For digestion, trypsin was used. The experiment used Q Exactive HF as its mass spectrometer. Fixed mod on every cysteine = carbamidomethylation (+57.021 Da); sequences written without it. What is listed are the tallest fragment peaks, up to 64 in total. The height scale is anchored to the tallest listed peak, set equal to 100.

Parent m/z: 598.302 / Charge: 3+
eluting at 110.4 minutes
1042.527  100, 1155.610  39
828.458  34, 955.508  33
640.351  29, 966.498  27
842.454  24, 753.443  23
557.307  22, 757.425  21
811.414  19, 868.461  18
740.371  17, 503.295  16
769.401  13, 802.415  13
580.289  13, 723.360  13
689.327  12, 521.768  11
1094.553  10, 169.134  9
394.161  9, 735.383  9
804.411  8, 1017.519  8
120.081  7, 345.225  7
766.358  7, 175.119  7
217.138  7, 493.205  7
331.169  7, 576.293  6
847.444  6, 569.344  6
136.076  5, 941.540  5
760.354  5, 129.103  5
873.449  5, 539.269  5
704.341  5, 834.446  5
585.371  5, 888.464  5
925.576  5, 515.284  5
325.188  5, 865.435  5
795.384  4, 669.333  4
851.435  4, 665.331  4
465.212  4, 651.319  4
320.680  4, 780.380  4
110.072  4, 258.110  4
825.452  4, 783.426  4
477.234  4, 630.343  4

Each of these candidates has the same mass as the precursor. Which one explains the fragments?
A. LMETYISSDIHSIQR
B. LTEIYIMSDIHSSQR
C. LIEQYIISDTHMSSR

A - LMETYISSDIHSIQR. The number of matched b and y ions is 11 for A, 2 for B and 1 for C.

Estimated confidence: 99%
Peaks accounted for: 110.072 is imm(H); 136.076 is imm(Y); 175.119 is y1; 217.138 is a2; 320.680 is y5²⁺; 394.161 is internal ETY; 503.295 is y4; 521.768 is y9²⁺; 640.351 is y5; 651.319 is y11-NH3²⁺; 689.327 is b12²⁺; 753.443 is y6; 766.358 is y13-NH3²⁺; 851.435 is y7-NH3; 868.461 is y7; 955.508 is y8; 1042.527 is y9; 1155.610 is y10